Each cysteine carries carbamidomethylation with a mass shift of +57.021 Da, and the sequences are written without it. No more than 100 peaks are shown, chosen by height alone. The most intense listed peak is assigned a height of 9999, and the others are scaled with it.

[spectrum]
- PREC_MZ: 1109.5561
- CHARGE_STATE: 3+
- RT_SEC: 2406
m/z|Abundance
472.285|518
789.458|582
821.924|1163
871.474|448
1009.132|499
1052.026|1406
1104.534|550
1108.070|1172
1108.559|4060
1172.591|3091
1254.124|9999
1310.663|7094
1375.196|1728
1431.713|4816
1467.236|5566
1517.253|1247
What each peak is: 789.458: y7; 871.474: y16^2; 1172.591: y21^2; 1254.124: y22^2 +Y; 1310.663: y23^2 +L; 1431.713: y25^2 +NQ; 1467.236: y26^2 +A
Interpretation: YMVANQLYELCEAVGPEPTRTDLVPAYAR, high
PTMs: only the fixed ones
Elemental formula: C147H228N38O46S2
Theoretical neutral mass: 3325.6111 Da
Precursor error: +10.6 ppm
Matched intensity: 72%
Cleavages seen: 7 of 28
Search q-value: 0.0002
Precursor neutral mass: 3325.646 Da
Order not shown by the fragments: Y1-V3, N5-Q6, E9-A13, V14-D22, L23-R29

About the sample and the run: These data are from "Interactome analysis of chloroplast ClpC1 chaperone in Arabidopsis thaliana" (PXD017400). The analysed material came from Arabidopsis thaliana. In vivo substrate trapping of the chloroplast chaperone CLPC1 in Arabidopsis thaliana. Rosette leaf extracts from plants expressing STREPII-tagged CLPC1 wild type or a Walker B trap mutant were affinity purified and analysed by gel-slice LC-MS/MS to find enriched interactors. Sample details: material: rosette leaf, StrepTactin affinity eluate. Enzymatic digestion was performed using trypsin. Spectra from Q Exactive.